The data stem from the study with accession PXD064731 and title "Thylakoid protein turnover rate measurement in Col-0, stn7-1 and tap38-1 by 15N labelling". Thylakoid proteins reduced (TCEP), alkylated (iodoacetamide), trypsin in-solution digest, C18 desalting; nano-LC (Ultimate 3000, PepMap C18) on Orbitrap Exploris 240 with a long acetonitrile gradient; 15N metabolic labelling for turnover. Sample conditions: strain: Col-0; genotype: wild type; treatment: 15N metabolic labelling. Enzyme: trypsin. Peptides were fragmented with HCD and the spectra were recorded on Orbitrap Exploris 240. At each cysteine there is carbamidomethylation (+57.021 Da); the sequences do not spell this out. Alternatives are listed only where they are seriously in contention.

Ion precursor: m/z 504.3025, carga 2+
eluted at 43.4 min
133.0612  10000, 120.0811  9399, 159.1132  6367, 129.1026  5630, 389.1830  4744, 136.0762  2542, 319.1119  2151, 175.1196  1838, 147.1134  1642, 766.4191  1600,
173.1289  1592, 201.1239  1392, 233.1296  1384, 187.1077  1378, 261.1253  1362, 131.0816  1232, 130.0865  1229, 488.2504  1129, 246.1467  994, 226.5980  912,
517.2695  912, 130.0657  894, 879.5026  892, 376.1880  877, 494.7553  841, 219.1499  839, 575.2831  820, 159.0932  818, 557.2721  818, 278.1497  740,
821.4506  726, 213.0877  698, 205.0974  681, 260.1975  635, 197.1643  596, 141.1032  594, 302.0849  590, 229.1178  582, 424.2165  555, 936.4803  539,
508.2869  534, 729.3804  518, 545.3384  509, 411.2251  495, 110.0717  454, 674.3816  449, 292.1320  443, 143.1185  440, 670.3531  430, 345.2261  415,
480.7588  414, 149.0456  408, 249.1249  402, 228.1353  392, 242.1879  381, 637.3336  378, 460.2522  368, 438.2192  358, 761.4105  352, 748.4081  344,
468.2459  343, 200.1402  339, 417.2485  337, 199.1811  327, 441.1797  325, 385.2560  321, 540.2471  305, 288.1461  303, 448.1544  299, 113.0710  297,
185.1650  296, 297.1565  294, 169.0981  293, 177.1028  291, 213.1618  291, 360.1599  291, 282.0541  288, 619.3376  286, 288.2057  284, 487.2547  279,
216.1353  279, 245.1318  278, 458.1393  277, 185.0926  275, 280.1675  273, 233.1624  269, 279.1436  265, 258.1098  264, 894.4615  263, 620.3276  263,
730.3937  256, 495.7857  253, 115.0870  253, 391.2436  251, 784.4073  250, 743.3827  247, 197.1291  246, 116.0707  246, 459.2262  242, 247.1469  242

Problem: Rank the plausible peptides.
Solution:
1. KLFDIMLK	0.99

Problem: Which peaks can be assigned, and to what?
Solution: 147.1134 y1, 260.1975 y2, 766.4191 y6, 879.5026 y7, 242.1879 b2, 748.4081 b6, 129.1026 y1-18, 130.0865 y1-17, 487.2547 b4-17, 730.3937 b6-18, 495.7857 prec-17^2, 120.0811 Imm-F

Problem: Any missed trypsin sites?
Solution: 1, namely after K1.

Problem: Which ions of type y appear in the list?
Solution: y1, y2, y6 and y7.